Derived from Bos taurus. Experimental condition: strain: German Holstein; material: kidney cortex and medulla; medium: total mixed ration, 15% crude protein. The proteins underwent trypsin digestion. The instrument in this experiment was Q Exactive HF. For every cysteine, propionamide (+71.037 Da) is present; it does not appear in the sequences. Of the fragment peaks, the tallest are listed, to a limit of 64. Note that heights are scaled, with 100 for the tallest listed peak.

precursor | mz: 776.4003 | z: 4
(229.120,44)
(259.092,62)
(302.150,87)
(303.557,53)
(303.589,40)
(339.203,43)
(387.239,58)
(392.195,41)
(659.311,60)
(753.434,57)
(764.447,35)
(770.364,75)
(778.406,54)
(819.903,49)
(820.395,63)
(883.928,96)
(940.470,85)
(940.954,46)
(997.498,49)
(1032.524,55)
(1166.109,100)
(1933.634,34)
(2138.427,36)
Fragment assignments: 392.195 (y3 +NMK); 770.364 (y13++); 819.903 (y14++ +V); 883.928 (y15++ +Q); 940.470 (y16++ +L); 1032.524 (y18++ +AI); 1166.109 (y21++ +PGL); 259.092 (b2 +EE); 229.120 (internal EV); 302.150 (internal PGF); 339.203 (internal PGLA)
Best hit: EEVPGFIPGLAILQVGNRDDSNLYINMK
How sure: 0.90
Precursor mass error: -4.3 ppm